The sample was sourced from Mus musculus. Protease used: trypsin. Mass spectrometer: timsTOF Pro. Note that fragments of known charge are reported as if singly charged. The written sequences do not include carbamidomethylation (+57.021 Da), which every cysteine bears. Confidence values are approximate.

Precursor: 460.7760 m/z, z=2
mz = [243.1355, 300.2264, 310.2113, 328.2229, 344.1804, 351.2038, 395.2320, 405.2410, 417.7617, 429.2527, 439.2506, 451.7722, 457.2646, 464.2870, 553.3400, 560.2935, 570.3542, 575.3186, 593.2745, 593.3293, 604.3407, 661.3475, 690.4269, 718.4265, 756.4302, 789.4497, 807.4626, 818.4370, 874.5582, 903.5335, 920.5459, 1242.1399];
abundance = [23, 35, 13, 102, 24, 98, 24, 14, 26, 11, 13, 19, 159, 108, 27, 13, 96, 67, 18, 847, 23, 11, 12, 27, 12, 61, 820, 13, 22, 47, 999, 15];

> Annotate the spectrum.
{"920.5459": "p+", "593.3293": "y5+", "807.4626": "y6+", "457.2646": "b3+", "464.2870": "y4+", "328.2229": "b2+", "351.2038": "y3+", "570.3542": "b4+", "575.3186": "y5-H2O+", "789.4497": "y6-H2O+", "300.2264": "a2+", "395.2320": "y6-H2O++", "344.1804": "internal K(+86.04)E", "243.1355": "internal EL", "451.7722": "p-H2O++", "439.2506": "b3-H2O+", "310.2113": "b2-H2O+", "756.4302": "b6-H2O+"}

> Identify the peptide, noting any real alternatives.
- LK(+86.04)ELFGK (high)

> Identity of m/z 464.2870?
m/z 464.2870: y4+, the last 4 residues (LFGK), charge 1+.

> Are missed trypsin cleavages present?
No missed cleavages.

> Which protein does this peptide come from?
Polyadenylate-binding protein 1 (Pabpc1, P29341), residues 207 to 213 (not unique: other genes encoding it, 2).

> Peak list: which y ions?
y3, y4, y5 and y6.